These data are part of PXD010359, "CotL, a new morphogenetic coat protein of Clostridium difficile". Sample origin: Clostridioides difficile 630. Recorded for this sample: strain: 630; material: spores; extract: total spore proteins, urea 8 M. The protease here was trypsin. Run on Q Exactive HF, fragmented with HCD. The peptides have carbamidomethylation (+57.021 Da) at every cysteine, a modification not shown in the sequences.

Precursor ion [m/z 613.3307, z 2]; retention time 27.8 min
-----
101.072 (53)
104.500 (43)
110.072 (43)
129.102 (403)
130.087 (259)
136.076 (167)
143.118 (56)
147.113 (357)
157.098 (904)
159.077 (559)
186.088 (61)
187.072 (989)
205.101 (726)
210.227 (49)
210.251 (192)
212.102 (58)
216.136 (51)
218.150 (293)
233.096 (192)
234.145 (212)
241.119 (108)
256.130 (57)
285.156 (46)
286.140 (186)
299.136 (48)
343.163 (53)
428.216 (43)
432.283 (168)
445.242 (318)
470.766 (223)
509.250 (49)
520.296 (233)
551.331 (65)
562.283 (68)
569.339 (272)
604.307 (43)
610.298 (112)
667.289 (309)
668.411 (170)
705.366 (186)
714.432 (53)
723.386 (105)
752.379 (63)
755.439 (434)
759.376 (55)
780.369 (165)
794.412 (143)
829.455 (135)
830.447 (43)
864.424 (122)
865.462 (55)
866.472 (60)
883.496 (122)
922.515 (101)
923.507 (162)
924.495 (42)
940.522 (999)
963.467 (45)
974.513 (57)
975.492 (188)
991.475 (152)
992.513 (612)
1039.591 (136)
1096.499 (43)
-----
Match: DAVGQSVHTIAK (secure)
Mods: none
Theoretical neutral mass: 1224.6463 Da
Error: +0.5 ppm
Matched intensity: 57%
Bonds covered: 9 of 11
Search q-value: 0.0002
Neutral mass: 1224.647 Da
Annotated peaks:
147.113 → y(1)
218.150 → y(2)
432.283 → y(4)
569.339 → y(5)
668.411 → y(6)
755.439 → y(7)
883.496 → y(8)
940.522 → y(9)
470.766 → y(9) 2+
1039.591 → y(10)
520.296 → y(10) 2+
187.072 → b(2)
286.140 → b(3)
343.163 → b(4)
129.102 → y(1)-H2O
130.087 → y(1)-NH3
551.331 → y(5)-H2O
866.472 → y(8)-NH3
922.515 → y(9)-H2O
159.077 → a(2)
157.098 → internal VG
186.088 → internal GQ
285.156 → internal VGQ
101.072 → imm(Q)
110.072 → imm(H)
Likely also present: TMYDRIPNSK [z=2] - b(2) 233.096, y(2) 234.145, y(4) 445.242, b(5) 667.289, y(6) 714.432, b(6) 780.369, y(7) 829.455, y(8) 992.513